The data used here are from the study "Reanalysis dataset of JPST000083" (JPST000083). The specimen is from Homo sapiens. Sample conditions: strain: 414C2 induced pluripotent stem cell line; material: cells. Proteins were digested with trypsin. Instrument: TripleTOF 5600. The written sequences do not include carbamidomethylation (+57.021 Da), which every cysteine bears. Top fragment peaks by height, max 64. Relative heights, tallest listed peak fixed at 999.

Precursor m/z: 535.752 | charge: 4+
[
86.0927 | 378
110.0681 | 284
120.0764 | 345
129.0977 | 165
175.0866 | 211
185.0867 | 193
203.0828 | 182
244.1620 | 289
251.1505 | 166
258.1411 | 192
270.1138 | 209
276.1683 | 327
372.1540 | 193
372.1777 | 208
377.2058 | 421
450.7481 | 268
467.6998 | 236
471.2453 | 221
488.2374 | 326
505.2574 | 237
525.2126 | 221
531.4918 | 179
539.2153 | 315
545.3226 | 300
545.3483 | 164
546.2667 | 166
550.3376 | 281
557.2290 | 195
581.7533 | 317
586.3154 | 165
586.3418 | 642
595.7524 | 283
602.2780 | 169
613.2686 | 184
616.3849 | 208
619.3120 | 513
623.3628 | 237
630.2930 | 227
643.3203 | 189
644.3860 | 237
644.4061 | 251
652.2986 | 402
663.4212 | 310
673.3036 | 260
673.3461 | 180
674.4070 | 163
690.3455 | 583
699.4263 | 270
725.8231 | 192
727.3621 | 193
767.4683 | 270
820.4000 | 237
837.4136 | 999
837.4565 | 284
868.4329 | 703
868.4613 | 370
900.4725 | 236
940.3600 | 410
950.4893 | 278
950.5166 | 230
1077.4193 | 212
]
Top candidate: DPDDHTVCHLLFANQTEK
Confidence in the match: very likely
PTMs: only the fixed ones
Formula: C91H138N26O32S
Monoisotopic mass: 2138.9691 Da
Intensity explained: 37%
Bonds covered: 9 of 17
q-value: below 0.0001
Peak assignments: 258.1411 (y2-H2O) | 377.2058 (y3) | 488.2374 (y4-NH3) | 505.2574 (y4) | 531.4918 (precursor-NH3++++) | 539.2153 (b9++) | 595.7524 (b10++) | 602.2780 (y5-NH3) | 619.3120 (y5) | 643.3203 (y16+++) | 652.2986 (b11++) | 673.3036 (y6-NH3) | 690.3455 (y6) | 725.8231 (b12++) | 820.4000 (y7-NH3) | 837.4136 (y7) | 940.3600 (b8) | 950.4893 (y8) | 1077.4193 (b9)